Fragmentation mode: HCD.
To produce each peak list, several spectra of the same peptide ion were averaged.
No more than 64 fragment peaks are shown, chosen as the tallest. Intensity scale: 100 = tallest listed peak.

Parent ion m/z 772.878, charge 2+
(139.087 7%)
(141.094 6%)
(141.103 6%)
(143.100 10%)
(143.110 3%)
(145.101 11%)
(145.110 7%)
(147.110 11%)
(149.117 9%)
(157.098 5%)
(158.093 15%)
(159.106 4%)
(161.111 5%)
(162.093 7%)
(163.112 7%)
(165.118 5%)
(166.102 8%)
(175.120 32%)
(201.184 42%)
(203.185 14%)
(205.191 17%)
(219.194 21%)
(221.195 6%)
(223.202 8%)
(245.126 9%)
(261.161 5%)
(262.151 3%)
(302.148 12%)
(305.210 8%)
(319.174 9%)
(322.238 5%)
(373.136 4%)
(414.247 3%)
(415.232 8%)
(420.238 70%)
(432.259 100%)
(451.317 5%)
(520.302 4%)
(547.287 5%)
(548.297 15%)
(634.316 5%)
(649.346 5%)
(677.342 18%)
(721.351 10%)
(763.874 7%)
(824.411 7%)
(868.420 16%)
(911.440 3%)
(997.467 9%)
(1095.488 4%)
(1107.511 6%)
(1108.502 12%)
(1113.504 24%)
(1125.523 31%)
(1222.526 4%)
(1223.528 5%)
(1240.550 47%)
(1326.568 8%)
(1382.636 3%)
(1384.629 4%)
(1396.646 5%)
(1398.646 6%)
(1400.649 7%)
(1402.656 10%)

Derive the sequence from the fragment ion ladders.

The 2+ precursor ion, m/z 772.878, has neutral mass 1543.741 Da.

y ladder, starting at 19.018 for water plus a proton, read from the C-terminus:
y1 175.120: +156.102 = R
y2 262.151: +87.031 = S
y3 319.174: +57.023 = G
y4 432.259: +113.085 = L/I
y5 547.287: +115.028 = D
y6 634.316: +87.029 = S
y7 721.351: +87.035 = S
y8 868.420: +147.069 = F
y9 997.467: +129.047 = E
y10 1125.523: +128.056 = Q
How far from the last y ion to MH+? 419.23 = D with the terminal +304.21

The b series is read from the N-terminus and starts from a proton (1.007):
b1 420.238: +419.231 = D with the terminal +304.21
b2 548.297: +128.059 = Q
b3 677.342: +129.045 = E
b4 824.411: +147.069 = F
b5 911.440: +87.029 = S
b7 1113.504: +202.064 = tentatively A + M, or C + V, or D + S, order unknown

Match: (itraq8)-DQEFSSDLGSR, calculated mass 1543.742 Da. Telling L from I takes more than these masses.

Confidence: very high
Assignments: 158.093 [y1-NH3], 175.120 [y1], 245.126 [y2-NH3], 262.151 [y2], 302.148 [y3-NH3], 305.210 [cleaved tag], 319.174 [y3], 414.247 [y4-H2O], 415.232 [y4-NH3], 420.238 [b1], 432.259 [y4], 520.302 [a2], 547.287 [y5], 548.297 [b2], 634.316 [y6], 649.346 [a3], 677.342 [b3], 721.351 [y7], 763.874 [prec-H2O++], 824.411 [b4], 868.420 [y8], 911.440 [b5], 997.467 [y9], 1095.488 [b7-H2O], 1107.511 [y10-H2O], 1108.502 [y10-NH3], 1113.504 [b7], 1125.523 [y10]